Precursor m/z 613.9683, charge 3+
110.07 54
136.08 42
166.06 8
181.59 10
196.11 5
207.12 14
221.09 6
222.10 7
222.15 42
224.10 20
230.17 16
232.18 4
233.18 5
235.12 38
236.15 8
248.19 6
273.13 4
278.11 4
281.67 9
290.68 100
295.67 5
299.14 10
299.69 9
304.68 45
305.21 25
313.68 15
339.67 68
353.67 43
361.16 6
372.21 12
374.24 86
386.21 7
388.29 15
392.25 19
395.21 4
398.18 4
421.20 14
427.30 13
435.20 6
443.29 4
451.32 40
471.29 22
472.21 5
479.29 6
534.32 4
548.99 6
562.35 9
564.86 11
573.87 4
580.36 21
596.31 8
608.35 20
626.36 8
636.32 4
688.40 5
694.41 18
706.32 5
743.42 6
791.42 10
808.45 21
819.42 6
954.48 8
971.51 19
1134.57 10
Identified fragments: 110.07 -> Imm-H | 136.08 -> Imm-Y | 207.12 -> PH-CO internal | 235.12 -> PH internal | 278.11 -> YN internal | 304.68 -> b3-H3PO4^2 | 305.21 -> cleaved tag | 353.67 -> b3^2 | 386.21 -> b4-H3PO4^2 | 398.18 -> PHY internal | 435.20 -> b4^2 | 451.32 -> y1 | 471.29 -> b2-H3PO4 | 472.21 -> b1 | 562.35 -> y2-H2O | 580.36 -> y2 | 608.35 -> b3-H3PO4 | 636.32 -> y7^2 | 694.41 -> y3 | 706.32 -> b3 | 791.42 -> y4-NH3 | 808.45 -> y4 | 954.48 -> y5-NH3 | 971.51 -> y5 | 1134.57 -> y6
Plausible peptides:
1. (tmtpro)-S(ph)PHYYNNEK(tmtpro) (confidence 0.99)
Modified residues: a TMTpro tag on the N-terminus, phosphorylation on S1 and a TMTpro tag on K9 | Precursor mass error: -1.0 ppm | Intensity explained: 45% | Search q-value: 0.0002 | Species: Plasmodium falciparum | Neutral mass: 1838.883 Da | Order taken from the database: none

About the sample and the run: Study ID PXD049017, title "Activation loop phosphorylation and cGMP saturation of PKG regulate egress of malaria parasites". Source species: Plasmodium falciparum 3D7. Digestion was done with trypsin. Tandem mass spectra were obtained on Orbitrap Eclipse by means of HCD fragmentation.